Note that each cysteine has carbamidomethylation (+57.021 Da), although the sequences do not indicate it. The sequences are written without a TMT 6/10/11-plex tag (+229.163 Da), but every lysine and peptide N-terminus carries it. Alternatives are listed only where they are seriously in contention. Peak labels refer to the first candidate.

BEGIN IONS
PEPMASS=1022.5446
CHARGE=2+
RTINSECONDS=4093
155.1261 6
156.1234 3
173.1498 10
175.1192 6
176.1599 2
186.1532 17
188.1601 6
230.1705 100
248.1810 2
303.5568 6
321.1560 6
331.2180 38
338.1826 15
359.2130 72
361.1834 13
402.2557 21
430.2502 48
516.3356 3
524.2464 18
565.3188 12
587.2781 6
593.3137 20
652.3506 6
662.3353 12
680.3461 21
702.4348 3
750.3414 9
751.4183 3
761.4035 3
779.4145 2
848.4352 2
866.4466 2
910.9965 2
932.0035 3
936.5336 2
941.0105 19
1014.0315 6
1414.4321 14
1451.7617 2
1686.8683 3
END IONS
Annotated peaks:
338.1826 y(2)+
524.2464 y(4)+
750.3414 y(6)+
1451.7617 y(11)+
359.2130 b(1)+
430.2502 b(2)+
593.3137 b(3)+
680.3461 b(4)+
779.4145 b(5)+
866.4466 b(6)+
932.0035 b(13)++
321.1560 y(2)-NH3+
662.3353 b(4)-H2O+
761.4035 b(5)-H2O+
848.4352 b(6)-H2O+
331.2180 a(1)+
402.2557 a(2)+
565.3188 a(3)+
652.3506 a(4)+
751.4183 a(5)+
1014.0315 precursor-NH3++
516.3356 internal SAK
230.1705 cleaved tag
Plausible peptides:
  EAYSVSAKPEGERY (99%)
Mods: only the fixed ones; Formula: C85[13C]8H144N20[15N]2O29; Monoisotopic mass: 2043.0679 Da; Matched intensity: 78%; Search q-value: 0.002; Observed mass: 2043.075 Da

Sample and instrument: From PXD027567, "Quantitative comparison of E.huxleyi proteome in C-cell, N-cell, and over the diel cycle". Taxonomy: Emiliania huxleyi. Proteolysis: trypsin. Instrument: Q Exactive HF, HCD.